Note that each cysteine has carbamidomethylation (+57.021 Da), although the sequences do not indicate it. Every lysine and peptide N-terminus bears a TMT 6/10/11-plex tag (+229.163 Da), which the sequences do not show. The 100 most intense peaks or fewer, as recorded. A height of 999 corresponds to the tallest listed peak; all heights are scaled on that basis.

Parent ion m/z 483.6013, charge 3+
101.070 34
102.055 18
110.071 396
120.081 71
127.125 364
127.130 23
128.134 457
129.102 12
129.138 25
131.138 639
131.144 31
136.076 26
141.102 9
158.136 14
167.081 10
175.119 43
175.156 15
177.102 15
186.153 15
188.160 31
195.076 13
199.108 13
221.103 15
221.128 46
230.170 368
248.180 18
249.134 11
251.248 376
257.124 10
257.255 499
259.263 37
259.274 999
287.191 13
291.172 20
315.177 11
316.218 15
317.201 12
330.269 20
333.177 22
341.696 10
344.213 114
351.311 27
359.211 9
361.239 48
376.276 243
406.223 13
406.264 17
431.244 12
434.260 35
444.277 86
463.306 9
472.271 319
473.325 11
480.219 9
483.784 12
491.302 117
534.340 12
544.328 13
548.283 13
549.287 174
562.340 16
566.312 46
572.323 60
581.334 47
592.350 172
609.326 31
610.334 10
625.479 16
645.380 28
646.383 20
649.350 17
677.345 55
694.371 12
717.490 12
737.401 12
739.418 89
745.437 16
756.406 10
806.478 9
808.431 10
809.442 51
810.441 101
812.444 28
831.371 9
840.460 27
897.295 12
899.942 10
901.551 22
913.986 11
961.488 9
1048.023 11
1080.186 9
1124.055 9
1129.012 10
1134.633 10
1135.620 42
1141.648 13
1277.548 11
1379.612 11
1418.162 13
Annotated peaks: 376.276 -> y1, 491.302 -> y2, 592.350 -> y3, 739.418 -> y4, 840.460 -> y5, 344.213 -> b1, 472.271 -> b2, 609.326 -> b3, 316.218 -> a1, 444.277 -> a2, 581.334 -> a3, 101.070 -> immonium Q, 110.071 -> immonium H, 120.081 -> immonium F, 230.170 -> intact tag, 127.125 -> reporter ion, 127.130 -> reporter ion, 128.134 -> reporter ion, 129.138 -> reporter ion, 131.138 -> reporter ion, 131.144 -> reporter ion, 610.334 -> b3 13C
Best match: NQHTFTDK (high, 99%)
PTMs: only the fixed ones | Formula: C58[13C]8H103N15[15N]2O19 | Mass error: -0.3 ppm | Explained intensity: 51% | Bonds covered: 7 of 7 | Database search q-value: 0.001 | Source protein: DOMON domain-containing protein (MGAL_10B091011, A0A8B6GSN1) | Organism: Mytilus galloprovincialis | Neutral mass: 1447.782 Da | Order taken from the database: none

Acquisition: The biological source of the sample is Mytilus galloprovincialis. Conditions of this sample: run type: fraction series; material: gills; mixed conditions: control, solvent control (acetone) and TDCPP 10 µg/L at 7 and 28 days; extract: high pH reversed-phase peptide fraction; fraction: fraction 4. The protein sample was treated with trypsin for digestion. Source instrument: LTQ Orbitrap Elite.